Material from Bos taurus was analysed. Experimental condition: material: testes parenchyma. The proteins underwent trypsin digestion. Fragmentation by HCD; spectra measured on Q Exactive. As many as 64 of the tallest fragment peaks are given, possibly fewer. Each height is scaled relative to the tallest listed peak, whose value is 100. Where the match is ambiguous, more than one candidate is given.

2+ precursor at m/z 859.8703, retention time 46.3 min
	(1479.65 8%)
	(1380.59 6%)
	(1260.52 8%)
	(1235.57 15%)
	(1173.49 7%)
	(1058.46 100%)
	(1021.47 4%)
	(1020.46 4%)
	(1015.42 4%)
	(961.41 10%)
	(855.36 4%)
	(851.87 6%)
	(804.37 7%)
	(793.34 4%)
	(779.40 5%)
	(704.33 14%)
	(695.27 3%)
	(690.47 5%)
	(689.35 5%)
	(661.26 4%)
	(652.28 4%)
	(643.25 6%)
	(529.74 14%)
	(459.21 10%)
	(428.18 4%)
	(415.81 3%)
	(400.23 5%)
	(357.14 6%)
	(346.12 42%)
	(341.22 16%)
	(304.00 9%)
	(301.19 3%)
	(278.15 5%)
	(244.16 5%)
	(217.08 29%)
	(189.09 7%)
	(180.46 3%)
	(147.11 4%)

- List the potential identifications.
  SEELSDPPC(cam)PAEEMK [99%]

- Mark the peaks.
  147.11 (y1), 189.09 (a2), 217.08 (b2), 278.15 (y2), 346.12 (b3), 459.21 (b4), 529.74 (y9++), 643.25 (b6-H2O), 652.28 (int PPC(cam)PAE), 704.33 (y6), 855.36 (b8), 961.41 (y8), 1058.46 (y9), 1173.49 (y10), 1260.52 (y11)

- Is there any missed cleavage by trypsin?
  None present.

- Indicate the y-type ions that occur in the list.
  y1, y2, y6, y8, y9, y10 and y11.